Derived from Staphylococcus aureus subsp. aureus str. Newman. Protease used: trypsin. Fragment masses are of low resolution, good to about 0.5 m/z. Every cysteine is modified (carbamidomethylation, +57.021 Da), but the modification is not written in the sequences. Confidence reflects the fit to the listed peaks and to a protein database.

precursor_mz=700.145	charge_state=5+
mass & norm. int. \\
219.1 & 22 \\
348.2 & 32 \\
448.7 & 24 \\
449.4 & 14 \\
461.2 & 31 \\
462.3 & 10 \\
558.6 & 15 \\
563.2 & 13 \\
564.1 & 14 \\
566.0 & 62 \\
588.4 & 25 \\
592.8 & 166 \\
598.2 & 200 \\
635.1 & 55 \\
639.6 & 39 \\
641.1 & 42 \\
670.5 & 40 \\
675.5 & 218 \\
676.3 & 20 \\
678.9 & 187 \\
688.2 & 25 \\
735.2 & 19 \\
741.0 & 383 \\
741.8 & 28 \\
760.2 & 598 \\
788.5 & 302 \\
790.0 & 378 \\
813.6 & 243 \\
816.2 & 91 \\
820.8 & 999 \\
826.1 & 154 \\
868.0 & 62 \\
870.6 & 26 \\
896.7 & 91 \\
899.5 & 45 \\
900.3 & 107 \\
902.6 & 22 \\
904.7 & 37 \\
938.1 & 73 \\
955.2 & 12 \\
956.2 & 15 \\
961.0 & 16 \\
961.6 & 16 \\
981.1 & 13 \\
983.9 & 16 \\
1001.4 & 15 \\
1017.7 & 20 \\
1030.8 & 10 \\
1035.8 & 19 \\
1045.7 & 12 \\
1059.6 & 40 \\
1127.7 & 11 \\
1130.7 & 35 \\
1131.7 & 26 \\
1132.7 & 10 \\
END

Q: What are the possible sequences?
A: AFELPKLPYAFDALEPHFDKETMEIHHDR
Confidence: 0.99

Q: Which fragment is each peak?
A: 219.1: b2; 348.2: b3; 461.2: b4; 462.3: b4 iso1; 566.0: b10++; 598.2: y14+++; 641.1: y15+++; 678.9: y16+++; 741.0: y18+++; 788.5: b14++ or y6-H2O; 790.0: y19+++; 813.6: y20+++; 820.8: b21+++; 868.0: y21+++; 896.7: b8 or y14++; 900.3: y22+++; 938.1: y23+++; 1059.6: b9; 1130.7: b10; 1131.7: b10 iso1

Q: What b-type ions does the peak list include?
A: b2, b3, b4, b9, b10 and b21.